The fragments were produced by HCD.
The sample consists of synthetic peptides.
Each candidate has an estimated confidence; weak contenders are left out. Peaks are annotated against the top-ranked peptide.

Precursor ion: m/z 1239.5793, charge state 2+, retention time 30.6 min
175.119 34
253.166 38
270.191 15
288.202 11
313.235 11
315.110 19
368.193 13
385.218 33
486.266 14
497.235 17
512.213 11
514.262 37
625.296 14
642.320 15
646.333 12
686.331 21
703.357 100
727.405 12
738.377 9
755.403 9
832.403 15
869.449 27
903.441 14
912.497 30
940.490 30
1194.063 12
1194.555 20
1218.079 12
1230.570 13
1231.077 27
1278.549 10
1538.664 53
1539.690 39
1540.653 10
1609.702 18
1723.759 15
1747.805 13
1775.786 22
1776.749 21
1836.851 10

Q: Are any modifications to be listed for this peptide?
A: Reportable modification: yes; carbamidomethylation on C12 and carbamidomethylation on C18.

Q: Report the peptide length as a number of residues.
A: The peptide is 21 residues long.

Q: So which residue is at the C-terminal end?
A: Arginine (R).

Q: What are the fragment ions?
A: [(175.119, "y1"), (253.166, "b2-NH3"), (270.191, "b2"), (315.110, "internal GPC[+57.0215]"), (368.193, "b3-NH3"), (385.218, "b3"), (486.266, "a4"), (497.235, "b4-NH3"), (514.262, "b4"), (625.296, "b5-NH3"), (642.320, "b5"), (646.333, "y5"), (686.331, "y6-NH3"), (703.357, "y6"), (727.405, "a6"), (738.377, "b6-NH3"), (755.403, "b6"), (832.403, "y7"), (869.449, "b7"), (903.441, "y8"), (940.490, "b8"), (1230.570, "precursor-H2O 2+"), (1231.077, "precursor-NH3 2+"), (1278.549, "y11"), (1538.664, "y13"), (1609.702, "y14"), (1723.759, "y15"), (1747.805, "a15"), (1775.786, "b15"), (1836.851, "y16")]

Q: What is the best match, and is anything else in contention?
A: LRDEQLNAPYSC[+57.0215]QAEGPC[+57.0215]LTR (very high)

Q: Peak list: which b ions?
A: b2, b3, b4, b5, b6, b7, b8 and b15.

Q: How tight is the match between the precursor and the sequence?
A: A theoretical m/z of 1239.5786 puts the error at +0.5 ppm.

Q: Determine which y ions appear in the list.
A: y1, y5, y6, y7, y8, y11, y13, y14, y15 and y16.